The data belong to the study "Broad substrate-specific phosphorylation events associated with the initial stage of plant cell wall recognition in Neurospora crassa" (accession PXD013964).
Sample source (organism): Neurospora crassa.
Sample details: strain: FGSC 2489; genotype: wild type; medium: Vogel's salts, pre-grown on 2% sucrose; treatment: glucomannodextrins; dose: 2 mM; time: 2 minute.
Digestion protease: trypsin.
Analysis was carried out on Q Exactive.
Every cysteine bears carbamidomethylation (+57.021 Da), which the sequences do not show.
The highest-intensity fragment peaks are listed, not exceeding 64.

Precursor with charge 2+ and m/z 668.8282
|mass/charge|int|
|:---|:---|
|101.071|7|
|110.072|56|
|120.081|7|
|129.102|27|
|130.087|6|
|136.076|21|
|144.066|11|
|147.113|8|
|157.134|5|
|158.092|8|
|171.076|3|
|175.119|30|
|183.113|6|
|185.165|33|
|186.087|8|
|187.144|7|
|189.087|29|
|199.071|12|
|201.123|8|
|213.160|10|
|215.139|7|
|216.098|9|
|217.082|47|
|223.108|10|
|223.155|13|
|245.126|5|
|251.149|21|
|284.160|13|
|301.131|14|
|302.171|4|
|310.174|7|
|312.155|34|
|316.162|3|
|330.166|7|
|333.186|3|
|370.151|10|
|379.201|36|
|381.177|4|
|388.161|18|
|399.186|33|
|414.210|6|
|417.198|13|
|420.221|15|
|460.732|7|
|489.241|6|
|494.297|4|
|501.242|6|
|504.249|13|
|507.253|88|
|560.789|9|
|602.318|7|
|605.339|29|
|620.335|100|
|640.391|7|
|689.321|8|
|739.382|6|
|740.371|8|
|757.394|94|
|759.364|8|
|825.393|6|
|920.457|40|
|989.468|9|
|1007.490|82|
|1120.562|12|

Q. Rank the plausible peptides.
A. {"DTISYHLSSASR": "very strong, 99%"}

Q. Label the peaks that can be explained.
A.
m/z 175.119: y1 +R
m/z 333.186: y3 +AS
m/z 420.221: y4 +S
m/z 507.253: y5 +S
m/z 620.335: y6 +L
m/z 757.394: y7 +H
m/z 379.201: y7++
m/z 920.457: y8 +Y
m/z 460.732: y8++
m/z 1007.490: y9 +S
m/z 504.249: y9++
m/z 560.789: y10++ +I
m/z 217.082: b2 +DT
m/z 330.166: b3 +I
m/z 417.198: b4 +S
m/z 158.092: y1-NH3
m/z 245.126: y2-NH3
m/z 316.162: y3-NH3
m/z 489.241: y5-H2O
m/z 739.382: y7-H2O
m/z 740.371: y7-NH3
m/z 199.071: b2-H2O
m/z 312.155: b3-H2O
m/z 399.186: b4-H2O
m/z 189.087: a2
m/z 302.171: a3
m/z 183.113: internal IS-H2O
m/z 187.144: internal TI-CO
m/z 201.123: internal IS
m/z 215.139: internal TI
m/z 223.155: internal HL-CO
m/z 251.149: internal HL
m/z 301.131: internal YH
m/z 370.151: internal SYH-H2O
m/z 388.161: internal SYH
m/z 414.210: internal YHL
m/z 501.242: internal ISYH
m/z 110.072: H immonium
m/z 136.076: Y immonium

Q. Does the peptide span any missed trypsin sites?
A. Missed sites: 0.

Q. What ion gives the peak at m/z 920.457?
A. What appears at m/z 920.457 is y8, namely the last 8 residues (YHLSSASR), charge 1+.